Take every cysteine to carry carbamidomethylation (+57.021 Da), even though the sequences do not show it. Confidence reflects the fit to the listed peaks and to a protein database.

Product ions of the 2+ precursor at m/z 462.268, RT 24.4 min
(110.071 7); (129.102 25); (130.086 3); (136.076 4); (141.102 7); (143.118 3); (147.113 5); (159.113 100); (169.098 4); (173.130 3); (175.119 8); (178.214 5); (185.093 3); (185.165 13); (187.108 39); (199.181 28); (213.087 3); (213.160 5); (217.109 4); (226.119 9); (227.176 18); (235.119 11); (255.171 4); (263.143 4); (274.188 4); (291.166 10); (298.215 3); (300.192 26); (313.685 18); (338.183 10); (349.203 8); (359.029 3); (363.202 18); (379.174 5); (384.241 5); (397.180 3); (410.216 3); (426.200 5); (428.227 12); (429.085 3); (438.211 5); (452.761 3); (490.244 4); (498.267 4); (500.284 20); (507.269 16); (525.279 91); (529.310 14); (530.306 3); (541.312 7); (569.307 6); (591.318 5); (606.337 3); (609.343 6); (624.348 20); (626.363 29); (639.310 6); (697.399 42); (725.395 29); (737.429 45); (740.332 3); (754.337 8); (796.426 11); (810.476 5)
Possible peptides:
1) SVLVPHGSK [99%]
PTMs: none
Calculated monoisotopic mass: 922.5236 Da
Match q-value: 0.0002
Organism: Homo sapiens
Residues whose order the peaks leave open: S1-V2, G7-S8
Assignments: a2 159.113; y5 525.279; y7 737.429; b2 187.108; b3 300.192; y1-H2O 129.102; y6 624.348; y5-H2O 507.269; int(VL-CO) 185.165; y4 428.227; int(PH) 235.119; y3 291.166; imm H 110.071; y1 147.113; int(VL) 213.160; int(PHGS) 379.174; y5(2+) 263.143; b2-H2O 169.098; y1-NH3 130.086; y6-H2O 606.337; y4-H2O 410.216

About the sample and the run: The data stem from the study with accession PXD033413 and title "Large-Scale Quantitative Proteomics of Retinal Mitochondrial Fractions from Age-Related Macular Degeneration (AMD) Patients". The sample derives from Homo sapiens. Digest: trypsin. Acquisition was done on Orbitrap Fusion Lumos.